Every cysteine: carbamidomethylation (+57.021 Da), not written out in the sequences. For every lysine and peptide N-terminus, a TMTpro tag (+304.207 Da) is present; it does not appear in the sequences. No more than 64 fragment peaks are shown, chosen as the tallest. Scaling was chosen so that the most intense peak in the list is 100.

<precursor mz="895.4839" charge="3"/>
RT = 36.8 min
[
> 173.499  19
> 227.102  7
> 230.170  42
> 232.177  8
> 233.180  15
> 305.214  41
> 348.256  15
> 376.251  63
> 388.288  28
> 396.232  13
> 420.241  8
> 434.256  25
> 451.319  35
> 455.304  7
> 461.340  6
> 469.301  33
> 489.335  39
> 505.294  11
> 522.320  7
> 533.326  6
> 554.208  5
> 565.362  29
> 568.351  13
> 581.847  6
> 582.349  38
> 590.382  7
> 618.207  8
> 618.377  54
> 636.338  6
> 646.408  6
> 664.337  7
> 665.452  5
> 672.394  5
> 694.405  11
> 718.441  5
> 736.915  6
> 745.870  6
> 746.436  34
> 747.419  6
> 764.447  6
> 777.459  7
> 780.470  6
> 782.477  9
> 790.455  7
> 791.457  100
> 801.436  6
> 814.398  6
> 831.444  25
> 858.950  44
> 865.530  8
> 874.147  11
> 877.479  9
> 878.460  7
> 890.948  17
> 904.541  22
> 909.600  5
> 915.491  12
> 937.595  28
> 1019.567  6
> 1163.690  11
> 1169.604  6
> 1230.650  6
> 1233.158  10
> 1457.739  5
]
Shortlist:
1. EAKPEPM(ox)EEDLPENK (90%)
Formula: C98[13C]21H193N21[15N]6O39S | Monoisotopic mass: 2683.4196 Da | Precursor error: +3.8 ppm | Bonds covered: 10 of 14 | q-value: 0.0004 | Protein: Stress-induced-phosphoprotein 1 (Stip1, O35814) | Organism: Rattus norvegicus
Fragment ions: 791.46 -> y4 | 305.21 -> intact tag | 582.35 -> b5 2+ | 451.32 -> y1 | 469.30 -> b3 2+ | 565.36 -> y2 | 937.60 -> b3 | 434.26 -> b1 | 904.54 -> y5 | 890.95 -> b10 2+ | 396.23 -> y4 2+ | 874.15 -> precursor-CH4SO 3+ | 505.29 -> b2 | 694.41 -> y3 | 1163.69 -> b5 | 618.21 -> PM(ox)EED internal | 1019.57 -> y6 | 1457.74 -> y10-CH4SO | 909.60 -> a3

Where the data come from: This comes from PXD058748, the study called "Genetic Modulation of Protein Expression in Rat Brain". The origin of the sample is Rattus norvegicus. Experimental condition: material: whole brain. The sample was digested using trypsin. Instrument used: Orbitrap Fusion. Fragmentation used: HCD.